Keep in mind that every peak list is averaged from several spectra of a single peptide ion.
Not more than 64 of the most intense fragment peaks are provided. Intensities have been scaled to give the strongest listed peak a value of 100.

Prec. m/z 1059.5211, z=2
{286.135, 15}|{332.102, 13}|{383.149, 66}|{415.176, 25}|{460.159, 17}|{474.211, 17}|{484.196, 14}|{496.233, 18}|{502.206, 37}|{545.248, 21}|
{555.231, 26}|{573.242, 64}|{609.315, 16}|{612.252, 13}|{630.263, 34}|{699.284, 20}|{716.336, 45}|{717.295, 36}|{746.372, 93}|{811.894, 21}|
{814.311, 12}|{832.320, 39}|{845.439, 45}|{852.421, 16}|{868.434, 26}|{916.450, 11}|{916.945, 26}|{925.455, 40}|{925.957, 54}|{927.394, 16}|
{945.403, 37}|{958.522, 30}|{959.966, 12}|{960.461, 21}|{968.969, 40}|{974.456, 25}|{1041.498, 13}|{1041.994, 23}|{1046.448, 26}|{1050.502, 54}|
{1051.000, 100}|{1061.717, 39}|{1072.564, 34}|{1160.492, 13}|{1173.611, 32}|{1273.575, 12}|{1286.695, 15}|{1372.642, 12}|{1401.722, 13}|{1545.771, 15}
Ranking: {"GIDESAGSDLTNLVHLINSY": "very strong, 99%"}
Calculated monoisotopic mass: 2117.0277 Da; Matched intensity: 91%; Cleavages seen: 18 of 19; Species: Zea mays
What each peak is:
{286.135, 15} "b3+"|{332.102, 13} "DES internal"|{383.149, 66} "y3+"|{415.176, 25} "b4+"|{460.159, 17} "unassigned"|{474.211, 17} "a5+"|{484.196, 14} "b5-H2O+"|{496.233, 18} "y4+"|{502.206, 37} "b5+"|{545.248, 21} "a6+"|
{555.231, 26} "b6-H2O+"|{573.242, 64} "b6+"|{609.315, 16} "y5+"|{612.252, 13} "b7-H2O+"|{630.263, 34} "b7+"|{699.284, 20} "b8-H2O+"|{716.336, 45} "unassigned"|{717.295, 36} "b8+"|{746.372, 93} "y6+"|{811.894, 21} "b16++"|
{814.311, 12} "b9-H2O+"|{832.320, 39} "b9+"|{845.439, 45} "y7+"|{852.421, 16} "y16++"|{868.434, 26} "b17++"|{916.450, 11} "b18-H2O++"|{916.945, 26} "y17++"|{925.455, 40} "b18++"|{925.957, 54} "b18++ 13C"|{927.394, 16} "b10-H2O+"|
{945.403, 37} "b10+"|{958.522, 30} "y8+"|{959.966, 12} "b19-H2O++"|{960.461, 21} "b19-NH3++"|{968.969, 40} "b19++"|{974.456, 25} "y18++"|{1041.498, 13} "unassigned"|{1041.994, 23} "unassigned"|{1046.448, 26} "b11+"|{1050.502, 54} "precursor-H2O++"|
{1051.000, 100} "precursor-NH3++"|{1061.717, 39} "unassigned"|{1072.564, 34} "y9+"|{1160.492, 13} "b12+"|{1173.611, 32} "y10+"|{1273.575, 12} "b13+"|{1286.695, 15} "y11+"|{1372.642, 12} "b14+"|{1401.722, 13} "y12+"|{1545.771, 15} "y14+"

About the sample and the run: organism=Zea mays. The peptide ions were fragmented by CID.